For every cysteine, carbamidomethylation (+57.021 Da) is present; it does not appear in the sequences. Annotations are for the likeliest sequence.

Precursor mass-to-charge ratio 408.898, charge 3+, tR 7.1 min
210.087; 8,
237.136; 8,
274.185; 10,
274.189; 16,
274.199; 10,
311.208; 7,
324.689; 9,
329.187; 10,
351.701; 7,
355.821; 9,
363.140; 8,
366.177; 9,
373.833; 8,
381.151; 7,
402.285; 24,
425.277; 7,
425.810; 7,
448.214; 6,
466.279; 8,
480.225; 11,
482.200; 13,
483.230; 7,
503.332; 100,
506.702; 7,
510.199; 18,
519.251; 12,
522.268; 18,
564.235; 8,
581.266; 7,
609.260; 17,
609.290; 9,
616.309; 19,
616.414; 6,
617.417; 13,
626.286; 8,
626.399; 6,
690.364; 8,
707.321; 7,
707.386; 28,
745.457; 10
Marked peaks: 274.189 -> y2; 402.285 -> y3; 503.332 -> y4; 616.414 -> y5; 745.457 -> y6; 237.136 -> b2; 366.177 -> b3; 480.225 -> b4; 609.260 -> b5; 581.266 -> a5; 363.140 -> int. HEN-H2O; 381.151 -> int. HEN; 510.199 -> int. HENE
Sequence: VHENEITKVR - high
PTMs: none
Molecular formula: C52H89N17O17
Calculated monoisotopic mass: 1223.6622 Da
Order not shown by the fragments: V1-H2, V9-R10

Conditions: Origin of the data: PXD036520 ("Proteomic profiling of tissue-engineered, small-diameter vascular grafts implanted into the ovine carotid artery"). The sample was sourced from Ovis aries. Enzyme: trypsin. Mass spectrometer: timsTOF Pro.